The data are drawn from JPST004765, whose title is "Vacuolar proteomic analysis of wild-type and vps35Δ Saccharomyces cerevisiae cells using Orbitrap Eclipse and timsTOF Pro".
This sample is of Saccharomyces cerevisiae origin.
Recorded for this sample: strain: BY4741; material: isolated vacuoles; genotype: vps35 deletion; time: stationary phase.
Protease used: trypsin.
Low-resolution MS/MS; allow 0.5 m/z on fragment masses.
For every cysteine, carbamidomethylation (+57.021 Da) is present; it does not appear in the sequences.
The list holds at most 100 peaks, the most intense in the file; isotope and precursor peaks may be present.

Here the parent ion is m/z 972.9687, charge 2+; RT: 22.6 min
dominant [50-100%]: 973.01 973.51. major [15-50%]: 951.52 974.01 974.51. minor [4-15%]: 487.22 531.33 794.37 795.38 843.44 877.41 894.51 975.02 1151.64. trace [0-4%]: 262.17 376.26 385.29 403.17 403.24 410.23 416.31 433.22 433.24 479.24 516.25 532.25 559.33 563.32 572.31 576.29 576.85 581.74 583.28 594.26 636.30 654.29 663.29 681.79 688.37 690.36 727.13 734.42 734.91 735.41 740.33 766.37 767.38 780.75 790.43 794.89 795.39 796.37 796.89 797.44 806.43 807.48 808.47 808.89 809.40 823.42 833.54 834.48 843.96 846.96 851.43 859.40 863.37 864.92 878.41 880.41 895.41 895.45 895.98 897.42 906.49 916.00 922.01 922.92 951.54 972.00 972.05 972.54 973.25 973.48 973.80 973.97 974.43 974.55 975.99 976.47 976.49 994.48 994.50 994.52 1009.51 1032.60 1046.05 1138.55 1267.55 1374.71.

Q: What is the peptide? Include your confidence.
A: PYSMDSLTVGSYLDLAGR
Certainty: 0.99

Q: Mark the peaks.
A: 416.31 -> y4 | 479.24 -> b4 | 531.33 -> y5 | 532.25 -> y5+i | 576.29 -> b5-H2O | 594.26 -> b5 | 663.29 -> b6-H2O | 766.37 -> a7 | 794.37 -> b7 | 807.48 -> y7 | 877.41 -> b8-H2O | 894.51 -> y8 | 895.41 -> b8 | 951.52 -> y9 | 976.49 -> b9-H2O | 994.52 -> b9 | 1032.60 -> y10-H2O | 1138.55 -> b11 | 1151.64 -> y11

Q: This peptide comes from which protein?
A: Endopolyphosphatase (PPN1, Q04119), residues 633 to 650.

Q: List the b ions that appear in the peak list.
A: b4, b5, b7, b8, b9 and b11.

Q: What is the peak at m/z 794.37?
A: m/z 794.37 represents b7, namely the first 7 residues (PYSMDSL), charge 1+.

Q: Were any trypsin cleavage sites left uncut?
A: None present.